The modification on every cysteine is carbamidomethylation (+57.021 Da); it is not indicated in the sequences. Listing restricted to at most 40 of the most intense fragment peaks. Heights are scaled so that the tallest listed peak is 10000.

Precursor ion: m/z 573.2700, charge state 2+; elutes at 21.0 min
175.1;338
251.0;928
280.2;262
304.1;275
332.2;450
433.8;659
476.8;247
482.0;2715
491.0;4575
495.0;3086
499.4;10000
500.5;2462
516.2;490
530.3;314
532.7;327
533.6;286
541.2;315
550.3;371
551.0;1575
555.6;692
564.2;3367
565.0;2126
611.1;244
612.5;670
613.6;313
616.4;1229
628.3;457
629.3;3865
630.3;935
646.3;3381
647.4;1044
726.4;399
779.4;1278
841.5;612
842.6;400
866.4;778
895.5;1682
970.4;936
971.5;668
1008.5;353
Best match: HLVEHYSNF, 99%
Error: -4.1 ppm | Share of listed intensity explained: 33% | Cleavages seen: 6 of 8 | Species: Acetobacterium wieringae | Peptide ends: one end was not made by the enzyme | Order not shown by the fragments: V3-H5
Fragment annotation: 491.0 b8^2+, 564.2 parent-H2O^2+, 482.0 b8-H2O^2+, 895.5 y7, 779.4 b6, 616.4 b5, 251.0 b2, 866.4 b7, 332.2 b3-H2O, 1008.5 y8, 530.3 y4, 280.2 y2

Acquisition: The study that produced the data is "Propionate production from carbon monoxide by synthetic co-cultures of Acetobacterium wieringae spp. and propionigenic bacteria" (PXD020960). The study's record names Acetobacterium wieringae and Anaerotignum neopropionicum DSM 3847. Sample conditions: strain: Acetobacterium wieringae strain JM + Anaerotignum neopropionicum DSM 3847; material: cell pellet; treatment: carbon monoxide with 20 mM acetate; medium: basal medium with 1 mM formate, 0.1 g/L yeast extract, 20 mM acetate, CO/N2/CO2 (50:30:20) headspace; time: day 15; extract: SDS lysate, in-gel trypsin digest; fraction: gel slice 2. Protein cleavage by trypsin. Data were collected with CID fragmentation on LTQ Orbitrap. Fragments were measured at unit resolution, so match them within 0.5 m/z.